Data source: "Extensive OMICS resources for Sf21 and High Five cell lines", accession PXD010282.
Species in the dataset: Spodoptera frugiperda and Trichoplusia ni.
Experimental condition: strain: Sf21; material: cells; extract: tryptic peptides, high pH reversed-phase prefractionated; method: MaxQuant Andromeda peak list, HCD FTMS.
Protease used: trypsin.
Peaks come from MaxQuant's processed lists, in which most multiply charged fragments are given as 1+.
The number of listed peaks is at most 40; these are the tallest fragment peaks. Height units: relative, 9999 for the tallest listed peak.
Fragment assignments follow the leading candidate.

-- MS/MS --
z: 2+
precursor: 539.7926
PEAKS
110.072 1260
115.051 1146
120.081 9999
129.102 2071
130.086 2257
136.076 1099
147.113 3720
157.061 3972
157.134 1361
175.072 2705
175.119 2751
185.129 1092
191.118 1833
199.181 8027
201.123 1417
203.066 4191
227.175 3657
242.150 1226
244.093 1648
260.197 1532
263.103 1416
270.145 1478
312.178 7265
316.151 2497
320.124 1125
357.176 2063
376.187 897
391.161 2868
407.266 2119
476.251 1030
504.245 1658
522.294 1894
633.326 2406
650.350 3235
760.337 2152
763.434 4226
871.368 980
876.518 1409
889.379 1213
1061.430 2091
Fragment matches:
120.081  imm F
129.102  y1-H2O+
130.086  y1-NH3+
147.113  y1+
175.072  a2+
199.181  internal-LL-CO
203.066  b2+
227.175  internal-LL
242.150  internal-LQ
244.093  internal-QD
260.197  y2+
263.103  internal-DF
316.151  b3+
357.176  internal-LQD
376.187  internal-DFI
391.161  internal-QDF
407.266  y3+
504.245  internal-LQDF
522.294  y4+
633.326  y5-NH3+
650.350  y5+
763.434  y6+
876.518  y7+
Possible peptides:
1. SDLLQDFIK: 99%
Modified residues: none | Molecular formula: C49H79N11O16 | Bonds covered: 7 of 8 | Precursor neutral mass: 1077.571 Da | Order taken from the database: S1-D2